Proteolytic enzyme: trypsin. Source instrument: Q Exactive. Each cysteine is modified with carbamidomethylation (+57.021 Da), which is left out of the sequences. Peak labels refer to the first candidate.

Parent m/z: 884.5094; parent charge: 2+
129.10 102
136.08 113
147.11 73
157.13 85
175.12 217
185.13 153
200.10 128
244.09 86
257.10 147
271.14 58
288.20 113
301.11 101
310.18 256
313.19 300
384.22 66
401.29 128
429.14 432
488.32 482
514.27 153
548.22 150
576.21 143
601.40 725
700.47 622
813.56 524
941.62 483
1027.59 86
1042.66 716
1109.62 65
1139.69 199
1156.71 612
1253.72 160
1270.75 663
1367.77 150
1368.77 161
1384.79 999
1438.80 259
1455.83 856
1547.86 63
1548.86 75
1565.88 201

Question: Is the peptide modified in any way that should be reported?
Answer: The answer is no.

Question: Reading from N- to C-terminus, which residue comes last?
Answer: The residue is arginine (R).

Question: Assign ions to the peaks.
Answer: y1 at 175.12; y2 at 288.20; y3 at 401.29; y4 at 488.32; y5 at 601.40; y6 at 700.47; y7 at 813.56; y8 at 941.62; y9 at 1042.66; y10 at 1156.71; y11 at 1270.75; y12 at 1384.79; y13 at 1455.83; b2 at 185.13; b3 at 313.19; b4 at 384.22; y10-NH3 at 1139.69; y11-NH3 at 1253.72; y12-NH3 at 1367.77; y13-NH3 at 1438.80; y14-H2O at 1565.88; a2 at 157.13; internal-AQ at 200.10; internal-AQA at 271.14; y12-NH3 isotope at 1368.77

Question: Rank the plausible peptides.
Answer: LAQANNNTQLVLSLLR
Conf.: 99%

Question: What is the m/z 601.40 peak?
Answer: m/z 601.40 is identified as y5, representing the last 5 residues (LSLLR), charge 1+.

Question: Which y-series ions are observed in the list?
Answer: y1, y2, y3, y4, y5, y6, y7, y8, y9, y10, y11, y12 and y13.

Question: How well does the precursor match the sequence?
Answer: Referenced to the computed m/z of 884.5074, the error is +2.2 ppm.

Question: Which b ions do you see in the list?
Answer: b2, b3 and b4.